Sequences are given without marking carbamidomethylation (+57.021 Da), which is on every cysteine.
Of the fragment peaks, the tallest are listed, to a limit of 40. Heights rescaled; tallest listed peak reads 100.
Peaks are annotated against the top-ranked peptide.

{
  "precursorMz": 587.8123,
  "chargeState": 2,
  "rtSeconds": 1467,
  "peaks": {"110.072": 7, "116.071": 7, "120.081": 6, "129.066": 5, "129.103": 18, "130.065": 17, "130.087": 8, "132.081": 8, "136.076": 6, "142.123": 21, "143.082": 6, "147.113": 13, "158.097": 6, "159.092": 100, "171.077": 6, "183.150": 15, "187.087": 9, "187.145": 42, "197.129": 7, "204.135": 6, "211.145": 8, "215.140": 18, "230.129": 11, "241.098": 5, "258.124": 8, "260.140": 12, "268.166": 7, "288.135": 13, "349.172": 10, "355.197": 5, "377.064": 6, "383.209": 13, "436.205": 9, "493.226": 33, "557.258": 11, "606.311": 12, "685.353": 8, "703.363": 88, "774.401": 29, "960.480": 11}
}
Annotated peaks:
m/z 147.11: y1 +K
m/z 349.17: y3 +SD
m/z 436.21: y4 +S
m/z 493.23: y5 +G
m/z 606.31: y6 +L
m/z 703.36: y7 +P
m/z 774.40: y8 +A
m/z 960.48: y9 +W
m/z 215.14: b2 +IT
m/z 129.10: y1-H2O
m/z 130.09: y1-NH3
m/z 685.35: y7-H2O
m/z 197.13: b2-H2O
m/z 383.21: b3-H2O
m/z 187.15: a2
m/z 183.15: int PL-CO
m/z 211.15: int PL
m/z 230.13: int WA-CO
m/z 258.12: int WA
m/z 260.14: int TW-CO
m/z 268.17: int PLG
m/z 288.14: int TW
m/z 355.20: int PLGS
m/z 557.26: int PLGSSD
m/z 159.09: imm(W)
Call: ITWAPLGSSDK (0.99)
PTMs: none | Elemental formula: C53H83N13O17 | Theoretical neutral mass: 1173.6030 Da | Backbone bonds with an ion: 8 of 10 | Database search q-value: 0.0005 | Protein match: Collagen alpha-1(XII) chain (COL12A1, A0A3Q2HPX3) | Position in protein: 1687-1697 | Organism: Equus caballus | Residues whose order the peaks leave open: I1-T2, S9-D10

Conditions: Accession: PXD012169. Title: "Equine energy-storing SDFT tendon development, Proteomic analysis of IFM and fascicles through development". The sample was obtained from Equus caballus. The enzyme used for digestion was trypsin. Spectrometer: Q Exactive.